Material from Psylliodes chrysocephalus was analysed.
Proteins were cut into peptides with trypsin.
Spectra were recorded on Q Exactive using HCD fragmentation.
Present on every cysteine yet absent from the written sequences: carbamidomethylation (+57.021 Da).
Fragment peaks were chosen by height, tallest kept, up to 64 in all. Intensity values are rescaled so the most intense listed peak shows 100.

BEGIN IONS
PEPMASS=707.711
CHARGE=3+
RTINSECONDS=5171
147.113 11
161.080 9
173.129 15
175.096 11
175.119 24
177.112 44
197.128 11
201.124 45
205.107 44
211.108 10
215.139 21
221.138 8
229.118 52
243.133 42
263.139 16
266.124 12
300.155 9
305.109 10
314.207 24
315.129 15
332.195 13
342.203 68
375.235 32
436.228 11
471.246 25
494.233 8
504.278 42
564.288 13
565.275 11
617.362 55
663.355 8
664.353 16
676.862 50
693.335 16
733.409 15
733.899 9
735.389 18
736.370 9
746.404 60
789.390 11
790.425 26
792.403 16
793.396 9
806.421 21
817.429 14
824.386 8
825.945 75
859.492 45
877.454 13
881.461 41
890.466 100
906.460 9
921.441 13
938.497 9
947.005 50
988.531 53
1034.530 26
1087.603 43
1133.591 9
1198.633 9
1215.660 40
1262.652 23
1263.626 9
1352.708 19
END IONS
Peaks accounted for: 175.119 -> y1; 375.235 -> y3; 504.278 -> y4; 617.362 -> y5; 746.404 -> y6; 859.492 -> y7; 988.531 -> y8; 1087.603 -> y9; 1215.660 -> y10; 1352.708 -> y11; 676.862 -> y11^2+; 733.409 -> y12^2+; 790.425 -> y13^2+; 825.945 -> y14^2+; 890.466 -> y15^2+; 947.005 -> y16^2+; 229.118 -> b2; 342.203 -> b3; 471.246 -> b4; 906.460 -> b8; 1034.530 -> b9; 1133.591 -> b10; 1198.633 -> y10-NH3; 817.429 -> y14-NH3^2+; 881.461 -> y15-H2O^2+; 938.497 -> y16-NH3^2+; 211.108 -> b2-H2O; 201.124 -> a2; 314.207 -> a3; 215.139 -> internal-LE-CO; 243.133 -> internal-LE; 266.124 -> internal-HQ; 315.129 -> internal-EAN; 436.228 -> internal-ANLH; 494.233 -> internal-HQVE
Call: S[Formyl]ILEANLHQVEIELESIR
ID confidence: favoured
Alternatives: [Formyl]-SILEANLHQVEIELESIR, outside chance
These differ only in where the modification sits.
Source protein: Paramyosin (PSYICH_LOCUS13448, A0A9P0GES1)
Taxon: Psylliodes chrysocephalus